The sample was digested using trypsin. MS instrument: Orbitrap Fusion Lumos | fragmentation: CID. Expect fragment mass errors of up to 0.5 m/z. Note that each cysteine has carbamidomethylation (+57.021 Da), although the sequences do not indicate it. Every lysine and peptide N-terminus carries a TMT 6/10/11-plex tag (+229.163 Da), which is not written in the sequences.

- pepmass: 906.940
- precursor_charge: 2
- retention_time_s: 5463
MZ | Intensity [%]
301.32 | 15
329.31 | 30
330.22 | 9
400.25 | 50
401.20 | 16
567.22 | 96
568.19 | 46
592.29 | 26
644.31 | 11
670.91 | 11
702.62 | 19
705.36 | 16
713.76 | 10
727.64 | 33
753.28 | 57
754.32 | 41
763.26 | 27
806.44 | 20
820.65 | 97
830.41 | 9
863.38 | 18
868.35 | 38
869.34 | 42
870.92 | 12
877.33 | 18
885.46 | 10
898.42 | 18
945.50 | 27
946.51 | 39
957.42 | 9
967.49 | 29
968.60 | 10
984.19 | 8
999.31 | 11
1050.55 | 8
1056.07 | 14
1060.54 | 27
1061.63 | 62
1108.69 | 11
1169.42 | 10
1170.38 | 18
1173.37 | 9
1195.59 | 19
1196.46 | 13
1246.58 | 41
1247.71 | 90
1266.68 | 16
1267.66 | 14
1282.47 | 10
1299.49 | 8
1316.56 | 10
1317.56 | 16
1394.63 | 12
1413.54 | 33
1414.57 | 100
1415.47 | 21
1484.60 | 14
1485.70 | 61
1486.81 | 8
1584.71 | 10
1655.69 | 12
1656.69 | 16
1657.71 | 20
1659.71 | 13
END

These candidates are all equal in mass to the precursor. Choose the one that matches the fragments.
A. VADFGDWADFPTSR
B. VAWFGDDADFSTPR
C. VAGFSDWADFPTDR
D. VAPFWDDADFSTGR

Answer: D
Matched b and y ion counts: 4 for A, 4 for B, 5 for C and 14 for D.

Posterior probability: 0.99
Annotated peaks:
m/z 567.22: y5+
m/z 753.28: y7+
m/z 400.25: b2+
m/z 568.19: y5+ isotope
m/z 1246.58: b9+
m/z 868.35: y8+
m/z 1413.54: y12+
m/z 329.31: b1+
m/z 945.50: b6+
m/z 1060.54: b7+
m/z 401.20: b2+ isotope
m/z 301.32: a1+
m/z 1484.60: y13+
m/z 644.31: b4+
m/z 1169.42: y10+
m/z 1316.56: y11+
m/z 830.41: b5+
m/z 1299.49: y11-NH3+